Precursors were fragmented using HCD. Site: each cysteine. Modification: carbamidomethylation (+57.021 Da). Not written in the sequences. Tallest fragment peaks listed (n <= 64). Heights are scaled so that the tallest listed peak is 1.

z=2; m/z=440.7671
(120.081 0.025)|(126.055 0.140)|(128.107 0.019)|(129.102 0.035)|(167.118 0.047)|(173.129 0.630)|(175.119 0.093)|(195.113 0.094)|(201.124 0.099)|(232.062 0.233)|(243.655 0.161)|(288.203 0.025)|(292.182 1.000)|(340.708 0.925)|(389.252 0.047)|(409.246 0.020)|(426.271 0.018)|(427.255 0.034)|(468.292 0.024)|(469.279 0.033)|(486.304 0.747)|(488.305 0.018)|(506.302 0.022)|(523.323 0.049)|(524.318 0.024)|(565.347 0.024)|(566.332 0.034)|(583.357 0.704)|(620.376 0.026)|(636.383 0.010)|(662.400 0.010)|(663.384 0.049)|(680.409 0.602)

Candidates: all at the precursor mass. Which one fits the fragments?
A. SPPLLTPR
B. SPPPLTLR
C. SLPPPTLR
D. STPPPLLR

C, peptide SLPPPTLR.

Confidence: near certain, 99%
Fragment annotation:
292.182,y5++
340.708,y6++
486.304,y4
583.357,y5
173.129,a2
680.409,y6
243.655,y4++
201.124,b2
195.113,internal-PP
175.119,y1
663.384,y6-NH3
167.118,internal-PP-CO
389.252,y3
566.332,y5-NH3
469.279,y4-NH3
288.203,y2
565.347,y5-H2O
468.292,y4-H2O
506.302,internal-PPPTL
409.246,internal-PPTL
662.400,y6-H2O